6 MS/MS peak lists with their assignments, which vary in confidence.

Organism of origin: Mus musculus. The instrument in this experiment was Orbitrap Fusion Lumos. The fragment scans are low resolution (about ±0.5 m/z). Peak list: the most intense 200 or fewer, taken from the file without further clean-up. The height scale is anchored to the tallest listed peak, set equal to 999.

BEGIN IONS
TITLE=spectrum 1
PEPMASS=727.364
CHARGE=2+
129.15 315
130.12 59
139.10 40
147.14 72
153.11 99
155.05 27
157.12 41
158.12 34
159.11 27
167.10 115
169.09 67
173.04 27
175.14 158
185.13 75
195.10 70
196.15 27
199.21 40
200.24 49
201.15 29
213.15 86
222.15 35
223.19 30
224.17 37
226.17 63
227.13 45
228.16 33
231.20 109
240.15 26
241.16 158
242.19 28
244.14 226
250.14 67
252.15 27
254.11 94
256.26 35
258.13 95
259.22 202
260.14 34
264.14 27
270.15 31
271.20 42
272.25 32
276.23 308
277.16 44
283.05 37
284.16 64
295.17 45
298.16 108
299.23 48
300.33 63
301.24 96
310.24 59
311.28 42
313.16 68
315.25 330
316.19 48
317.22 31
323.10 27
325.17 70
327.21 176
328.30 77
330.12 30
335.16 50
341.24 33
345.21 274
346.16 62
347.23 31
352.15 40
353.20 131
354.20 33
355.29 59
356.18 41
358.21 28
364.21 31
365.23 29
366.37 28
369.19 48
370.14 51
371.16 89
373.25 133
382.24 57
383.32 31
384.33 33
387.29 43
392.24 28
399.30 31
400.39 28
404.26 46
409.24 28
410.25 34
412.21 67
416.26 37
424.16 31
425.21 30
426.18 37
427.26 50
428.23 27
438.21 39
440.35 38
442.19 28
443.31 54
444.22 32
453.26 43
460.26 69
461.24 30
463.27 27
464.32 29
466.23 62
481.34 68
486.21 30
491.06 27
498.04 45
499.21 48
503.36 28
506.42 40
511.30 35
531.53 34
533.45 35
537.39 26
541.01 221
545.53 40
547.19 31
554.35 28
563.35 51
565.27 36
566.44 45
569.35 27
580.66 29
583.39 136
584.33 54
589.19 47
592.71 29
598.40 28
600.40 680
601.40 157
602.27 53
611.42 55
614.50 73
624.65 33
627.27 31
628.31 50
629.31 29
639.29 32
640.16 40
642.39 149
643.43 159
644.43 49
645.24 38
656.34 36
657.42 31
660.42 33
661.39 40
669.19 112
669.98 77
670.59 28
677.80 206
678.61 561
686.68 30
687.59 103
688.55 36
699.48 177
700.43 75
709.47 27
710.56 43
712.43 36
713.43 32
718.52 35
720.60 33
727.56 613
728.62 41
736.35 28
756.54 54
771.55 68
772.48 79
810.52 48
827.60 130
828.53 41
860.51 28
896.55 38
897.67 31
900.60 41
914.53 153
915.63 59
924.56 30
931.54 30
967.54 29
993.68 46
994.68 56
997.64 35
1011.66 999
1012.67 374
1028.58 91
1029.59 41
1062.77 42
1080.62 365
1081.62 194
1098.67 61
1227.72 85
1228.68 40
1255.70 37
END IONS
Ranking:
1. KFS[Phospho]PSQVPVQTR: confident, 98%
PTMs: phosphorylation on S3
Organism: Mus musculus
Neutral mass: 1452.713 Da
Annotation: 1011.66 is y9; 600.40 is y5; 678.61 is prec-H3PO4(2+); 1012.67 is y9 isotope; 1080.62 is y10-H3PO4 or b10-H3PO4; 276.23 is y2 or b2; 345.21 is b3-H3PO4; 541.01 is b10-H3PO4(2+) or y10-H3PO4(2+); 259.22 is b2-NH3 or y2-NH3; 699.48 is y6; 175.14 is y1; 601.40 is y5 isotope; 914.53 is y8; 583.39 is y5-NH3; 827.60 is y7; 258.13 is b2-H2O or y2-H2O; 1227.72 is y11-H3PO4; 700.43 is y6 isotope; 915.63 is y8 isotope; 584.33 is y5-NH3 isotope; 756.54 is b7-H3PO4; 443.31 is b3; 404.26 is y3; 828.53 is y7 isotope; 1228.68 is y11-H3PO4 isotope; 896.55 is y8-H2O; 426.18 is b3-NH3; 627.27 is b5; 657.42 is b6-H3PO4; 503.36 is y4

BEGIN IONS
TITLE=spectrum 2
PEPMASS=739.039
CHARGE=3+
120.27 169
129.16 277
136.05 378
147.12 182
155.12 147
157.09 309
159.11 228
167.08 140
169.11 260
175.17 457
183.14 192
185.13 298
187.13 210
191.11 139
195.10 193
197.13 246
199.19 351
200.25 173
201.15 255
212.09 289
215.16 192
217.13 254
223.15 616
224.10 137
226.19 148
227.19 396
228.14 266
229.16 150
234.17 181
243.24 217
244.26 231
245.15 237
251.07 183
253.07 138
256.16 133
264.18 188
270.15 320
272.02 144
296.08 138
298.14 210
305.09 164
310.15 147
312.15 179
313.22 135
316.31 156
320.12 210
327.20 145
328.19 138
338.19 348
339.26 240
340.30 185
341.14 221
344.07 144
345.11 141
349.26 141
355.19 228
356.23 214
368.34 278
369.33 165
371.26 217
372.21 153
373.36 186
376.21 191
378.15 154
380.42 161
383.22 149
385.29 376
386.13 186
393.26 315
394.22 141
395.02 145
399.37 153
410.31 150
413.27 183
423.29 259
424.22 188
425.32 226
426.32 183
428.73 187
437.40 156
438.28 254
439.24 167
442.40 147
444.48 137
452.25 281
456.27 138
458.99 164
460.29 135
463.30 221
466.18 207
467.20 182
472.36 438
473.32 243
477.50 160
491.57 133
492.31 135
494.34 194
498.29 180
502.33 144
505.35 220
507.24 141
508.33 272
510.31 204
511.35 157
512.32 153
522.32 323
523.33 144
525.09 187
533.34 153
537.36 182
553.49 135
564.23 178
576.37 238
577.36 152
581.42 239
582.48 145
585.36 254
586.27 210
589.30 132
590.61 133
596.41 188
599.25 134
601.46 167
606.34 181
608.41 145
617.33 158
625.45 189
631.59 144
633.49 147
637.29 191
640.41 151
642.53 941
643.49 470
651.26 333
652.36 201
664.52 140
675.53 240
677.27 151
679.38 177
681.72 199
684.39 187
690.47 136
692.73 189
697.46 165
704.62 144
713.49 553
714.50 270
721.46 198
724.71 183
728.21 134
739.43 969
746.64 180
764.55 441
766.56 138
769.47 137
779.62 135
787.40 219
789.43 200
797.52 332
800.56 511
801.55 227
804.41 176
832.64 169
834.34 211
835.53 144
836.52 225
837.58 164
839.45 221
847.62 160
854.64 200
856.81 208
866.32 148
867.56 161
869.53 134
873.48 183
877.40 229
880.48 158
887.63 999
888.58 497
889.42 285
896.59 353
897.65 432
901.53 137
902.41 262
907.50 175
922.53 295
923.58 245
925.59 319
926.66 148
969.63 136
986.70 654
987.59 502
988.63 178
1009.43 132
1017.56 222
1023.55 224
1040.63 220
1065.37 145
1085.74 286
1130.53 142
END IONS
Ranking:
1. SYSTSS[Phospho]PINIVVSSAGLSPIR: likely, 65%
2. SYSTS[Phospho]SPINIVVSSAGLSPIR: unlikely, 15%
3. SYST[Phospho]SSPINIVVSSAGLSPIR: unlikely, 10%
4. S[Phospho]YSTSSPINIVVSSAGLSPIR: unlikely, 5%
The peaks do not settle the modification site.
Organism: Mus musculus
Neutral mass: 2214.095 Da
Annotation (first sequence): 887.63 is y9; 642.53 is y6; 986.70 is y10; 223.15 is a2; 713.49 is y7; 800.56 is y8; 987.59 is y10 isotope; 888.58 is y9 isotope; 643.49 is y6 isotope; 175.17 is y1; 472.36 is y4; 136.05 is Y immonium; 385.29 is y3; 338.19 is b3; 157.09 is y1-H2O; 1085.74 is y11; 714.50 is y7 isotope; 585.36 is y5; 801.55 is y8 isotope; 251.07 is b2; 1130.53 is b10

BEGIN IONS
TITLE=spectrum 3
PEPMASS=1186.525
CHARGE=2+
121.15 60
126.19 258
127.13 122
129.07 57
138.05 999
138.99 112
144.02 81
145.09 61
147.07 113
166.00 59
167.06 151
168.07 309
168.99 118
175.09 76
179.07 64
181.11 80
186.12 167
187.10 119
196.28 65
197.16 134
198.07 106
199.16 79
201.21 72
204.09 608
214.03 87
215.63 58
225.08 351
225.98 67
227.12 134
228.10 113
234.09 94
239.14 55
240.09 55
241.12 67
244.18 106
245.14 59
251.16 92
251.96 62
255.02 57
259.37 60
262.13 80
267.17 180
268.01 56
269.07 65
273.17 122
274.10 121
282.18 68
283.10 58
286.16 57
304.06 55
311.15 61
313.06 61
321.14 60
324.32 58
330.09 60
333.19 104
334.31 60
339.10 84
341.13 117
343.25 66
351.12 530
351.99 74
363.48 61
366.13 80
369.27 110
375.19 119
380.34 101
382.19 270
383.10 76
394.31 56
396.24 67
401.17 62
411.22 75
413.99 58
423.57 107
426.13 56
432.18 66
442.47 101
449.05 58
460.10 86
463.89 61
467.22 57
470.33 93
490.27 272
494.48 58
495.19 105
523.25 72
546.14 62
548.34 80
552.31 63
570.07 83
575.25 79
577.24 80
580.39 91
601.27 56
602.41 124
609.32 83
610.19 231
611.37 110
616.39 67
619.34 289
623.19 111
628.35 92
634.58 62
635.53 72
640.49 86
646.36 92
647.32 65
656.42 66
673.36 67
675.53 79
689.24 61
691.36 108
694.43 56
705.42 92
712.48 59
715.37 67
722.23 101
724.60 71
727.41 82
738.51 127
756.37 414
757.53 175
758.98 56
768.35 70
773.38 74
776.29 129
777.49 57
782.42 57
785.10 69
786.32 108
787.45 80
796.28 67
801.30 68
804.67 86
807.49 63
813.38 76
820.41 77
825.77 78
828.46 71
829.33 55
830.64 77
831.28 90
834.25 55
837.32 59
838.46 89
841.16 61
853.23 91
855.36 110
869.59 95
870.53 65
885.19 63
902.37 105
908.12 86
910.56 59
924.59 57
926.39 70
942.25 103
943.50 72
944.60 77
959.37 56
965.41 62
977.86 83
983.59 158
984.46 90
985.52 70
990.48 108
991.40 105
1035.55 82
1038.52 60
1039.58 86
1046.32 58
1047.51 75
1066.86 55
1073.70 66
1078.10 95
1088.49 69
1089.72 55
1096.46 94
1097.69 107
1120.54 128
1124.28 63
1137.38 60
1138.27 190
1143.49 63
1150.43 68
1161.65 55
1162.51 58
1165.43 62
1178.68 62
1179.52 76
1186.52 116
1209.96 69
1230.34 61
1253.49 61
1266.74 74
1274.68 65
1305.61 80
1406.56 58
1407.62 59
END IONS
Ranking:
1. HSGS[Phospho]PENLGESTLNIHEDLDK: probable, 85%
2. HSGSPENLGES[Phospho]TLNIHEDLDK: unlikely, 5%
The peaks do not settle the modification site.
PTMs: phosphorylation on S4
Organism: Mus musculus
Neutral mass: 2371.035 Da
Annotation (first sequence): 351.12 is b4-H3PO4; 756.37 is y6; 225.08 is b2; 619.34 is y5; 490.27 is y4; 757.53 is y6 isotope; 983.59 is y8; 197.16 is a2; 375.19 is y3; 147.07 is y1; 990.48 is b10-H3PO4; 691.36 is b7-H3PO4; 244.18 is y2-H2O; 902.37 is b8; 869.59 is y7; 1096.46 is y9; 646.36 is b13-H3PO4(2+); 984.46 is y8 isotope; 262.13 is y2; 577.24 is b6-H3PO4; 1266.74 is y11-H2O; 351.99 is b4-H3PO4 isotope; 1088.49 is b10; 282.18 is b3; 870.53 is y7 isotope; 546.14 is b5; 449.05 is b4; 959.37 is b9; 601.27 is y5-H2O

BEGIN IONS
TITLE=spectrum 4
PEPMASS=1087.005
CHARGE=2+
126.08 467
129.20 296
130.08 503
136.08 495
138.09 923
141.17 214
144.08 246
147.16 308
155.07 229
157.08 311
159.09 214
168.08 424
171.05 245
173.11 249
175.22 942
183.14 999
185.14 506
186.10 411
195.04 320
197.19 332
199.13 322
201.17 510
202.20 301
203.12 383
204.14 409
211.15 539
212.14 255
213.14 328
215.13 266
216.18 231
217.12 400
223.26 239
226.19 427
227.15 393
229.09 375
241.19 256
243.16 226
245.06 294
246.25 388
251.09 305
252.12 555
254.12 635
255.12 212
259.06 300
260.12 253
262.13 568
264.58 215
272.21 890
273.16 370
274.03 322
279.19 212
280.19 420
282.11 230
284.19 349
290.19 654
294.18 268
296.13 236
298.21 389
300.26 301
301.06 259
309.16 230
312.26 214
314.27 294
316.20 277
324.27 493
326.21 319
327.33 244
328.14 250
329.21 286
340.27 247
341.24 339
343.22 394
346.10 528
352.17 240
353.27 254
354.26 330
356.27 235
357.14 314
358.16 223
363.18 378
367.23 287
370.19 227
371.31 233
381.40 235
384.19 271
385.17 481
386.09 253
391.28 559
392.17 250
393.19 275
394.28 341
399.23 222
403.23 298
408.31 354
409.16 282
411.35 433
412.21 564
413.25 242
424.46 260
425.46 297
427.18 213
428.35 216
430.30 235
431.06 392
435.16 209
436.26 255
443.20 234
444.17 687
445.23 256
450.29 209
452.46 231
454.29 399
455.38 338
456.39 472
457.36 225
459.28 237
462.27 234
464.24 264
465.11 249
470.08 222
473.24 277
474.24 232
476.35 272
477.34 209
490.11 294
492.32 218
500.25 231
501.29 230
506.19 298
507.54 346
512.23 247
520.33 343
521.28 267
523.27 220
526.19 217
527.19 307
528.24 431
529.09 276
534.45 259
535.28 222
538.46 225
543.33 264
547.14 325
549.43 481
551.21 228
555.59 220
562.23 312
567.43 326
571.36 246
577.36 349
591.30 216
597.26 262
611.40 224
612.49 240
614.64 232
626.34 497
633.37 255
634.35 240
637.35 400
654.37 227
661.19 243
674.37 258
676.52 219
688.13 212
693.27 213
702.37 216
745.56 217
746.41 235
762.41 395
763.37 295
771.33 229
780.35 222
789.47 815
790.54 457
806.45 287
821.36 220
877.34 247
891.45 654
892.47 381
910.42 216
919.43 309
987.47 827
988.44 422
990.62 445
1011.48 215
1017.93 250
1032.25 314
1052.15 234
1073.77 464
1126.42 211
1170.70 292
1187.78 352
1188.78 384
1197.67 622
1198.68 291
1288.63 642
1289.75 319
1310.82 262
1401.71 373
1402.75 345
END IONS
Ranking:
1. AMSIASILTNT[Phospho]VEELEESR: possible, 60%
2. AMSIASILT[Phospho]NTVEELEESR: possible, 40%
The peaks do not settle the modification site.
Organism: Mus musculus
Neutral mass: 2171.995 Da
Annotation (first sequence): 175.22 is y1; 272.21 is b3-H2O; 290.19 is b3; 891.45 is y7; 1288.63 is y11-H3PO4; 262.13 is y2 or a3; 391.28 is y3; 185.14 is b2-H2O; 990.62 is y8; 762.41 is y6; 203.12 is b2; 892.47 is y7 isotope; 1401.71 is y12-H3PO4; 1402.75 is y12-H3PO4 isotope; 520.33 is y4; 1289.75 is y11-H3PO4 isotope; 403.23 is b4; 543.33 is b6-H2O; 674.37 is b7; 633.37 is y5

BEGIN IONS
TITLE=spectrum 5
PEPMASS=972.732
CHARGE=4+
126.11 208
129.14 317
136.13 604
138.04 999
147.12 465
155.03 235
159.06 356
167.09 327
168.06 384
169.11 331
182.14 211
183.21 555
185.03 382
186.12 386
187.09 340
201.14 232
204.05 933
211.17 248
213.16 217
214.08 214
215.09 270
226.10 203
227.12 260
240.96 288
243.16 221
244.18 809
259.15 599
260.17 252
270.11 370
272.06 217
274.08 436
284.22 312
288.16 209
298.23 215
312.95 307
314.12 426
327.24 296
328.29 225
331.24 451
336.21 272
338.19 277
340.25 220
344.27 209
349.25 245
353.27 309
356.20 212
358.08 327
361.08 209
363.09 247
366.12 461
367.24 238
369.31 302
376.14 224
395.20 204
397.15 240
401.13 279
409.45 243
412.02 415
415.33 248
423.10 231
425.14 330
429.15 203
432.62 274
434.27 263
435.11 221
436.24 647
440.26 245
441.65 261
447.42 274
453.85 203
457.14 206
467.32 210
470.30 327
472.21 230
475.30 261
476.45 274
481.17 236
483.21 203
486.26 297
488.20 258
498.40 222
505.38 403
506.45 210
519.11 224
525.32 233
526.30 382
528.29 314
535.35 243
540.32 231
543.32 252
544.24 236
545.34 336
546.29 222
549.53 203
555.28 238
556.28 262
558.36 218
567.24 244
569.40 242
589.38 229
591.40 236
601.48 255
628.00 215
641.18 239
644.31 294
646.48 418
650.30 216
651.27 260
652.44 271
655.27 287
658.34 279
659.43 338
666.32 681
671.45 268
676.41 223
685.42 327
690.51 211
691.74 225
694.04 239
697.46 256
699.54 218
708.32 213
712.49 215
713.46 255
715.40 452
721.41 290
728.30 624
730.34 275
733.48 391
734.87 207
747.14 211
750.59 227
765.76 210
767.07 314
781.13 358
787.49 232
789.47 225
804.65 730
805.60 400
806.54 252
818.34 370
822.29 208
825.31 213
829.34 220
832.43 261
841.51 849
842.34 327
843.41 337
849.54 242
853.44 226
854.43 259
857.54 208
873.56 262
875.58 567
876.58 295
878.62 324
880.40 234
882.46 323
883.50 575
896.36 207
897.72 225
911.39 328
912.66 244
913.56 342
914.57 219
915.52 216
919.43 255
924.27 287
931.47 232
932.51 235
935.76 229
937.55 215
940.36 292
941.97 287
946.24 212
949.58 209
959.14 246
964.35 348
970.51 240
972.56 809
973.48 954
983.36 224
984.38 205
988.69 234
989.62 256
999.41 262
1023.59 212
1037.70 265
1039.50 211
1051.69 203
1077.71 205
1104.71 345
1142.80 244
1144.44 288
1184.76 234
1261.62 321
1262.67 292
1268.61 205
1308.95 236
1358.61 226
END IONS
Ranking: no reliable match
Neutral mass: 3886.899 Da

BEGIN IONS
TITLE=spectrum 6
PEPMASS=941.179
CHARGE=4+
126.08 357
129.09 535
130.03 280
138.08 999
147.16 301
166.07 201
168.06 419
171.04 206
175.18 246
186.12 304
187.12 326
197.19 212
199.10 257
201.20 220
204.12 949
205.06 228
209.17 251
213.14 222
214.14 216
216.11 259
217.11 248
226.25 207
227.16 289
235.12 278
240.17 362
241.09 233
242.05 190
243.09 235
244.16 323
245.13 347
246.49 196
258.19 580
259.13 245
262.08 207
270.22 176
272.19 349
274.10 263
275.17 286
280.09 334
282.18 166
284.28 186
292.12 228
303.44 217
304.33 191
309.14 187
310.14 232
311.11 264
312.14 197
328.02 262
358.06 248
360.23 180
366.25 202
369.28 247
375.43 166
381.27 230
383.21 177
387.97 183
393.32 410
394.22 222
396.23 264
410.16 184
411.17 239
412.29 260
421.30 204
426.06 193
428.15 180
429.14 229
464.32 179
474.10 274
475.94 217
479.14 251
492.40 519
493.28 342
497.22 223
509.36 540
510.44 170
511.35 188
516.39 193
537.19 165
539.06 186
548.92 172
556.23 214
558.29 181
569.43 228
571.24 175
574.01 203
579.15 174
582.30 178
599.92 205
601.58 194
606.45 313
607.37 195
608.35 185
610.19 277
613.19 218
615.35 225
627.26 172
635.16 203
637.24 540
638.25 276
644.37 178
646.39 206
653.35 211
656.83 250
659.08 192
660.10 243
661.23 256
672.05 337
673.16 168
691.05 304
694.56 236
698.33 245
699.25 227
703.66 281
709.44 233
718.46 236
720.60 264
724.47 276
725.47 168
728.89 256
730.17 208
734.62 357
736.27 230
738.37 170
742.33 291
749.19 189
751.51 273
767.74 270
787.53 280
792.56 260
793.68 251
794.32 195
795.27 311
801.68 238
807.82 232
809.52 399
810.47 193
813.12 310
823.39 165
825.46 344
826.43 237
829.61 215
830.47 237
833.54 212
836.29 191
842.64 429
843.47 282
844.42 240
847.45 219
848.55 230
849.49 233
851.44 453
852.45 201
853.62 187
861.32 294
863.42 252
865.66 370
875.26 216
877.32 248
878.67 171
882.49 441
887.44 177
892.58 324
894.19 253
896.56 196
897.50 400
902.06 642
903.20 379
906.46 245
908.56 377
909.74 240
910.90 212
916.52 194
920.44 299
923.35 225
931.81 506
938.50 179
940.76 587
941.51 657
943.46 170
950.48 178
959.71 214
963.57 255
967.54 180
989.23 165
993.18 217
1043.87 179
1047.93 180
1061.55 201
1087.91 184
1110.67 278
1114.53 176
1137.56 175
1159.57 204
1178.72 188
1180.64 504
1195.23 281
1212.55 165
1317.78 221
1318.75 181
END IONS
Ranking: no confident match
Neutral mass: 3760.687 Da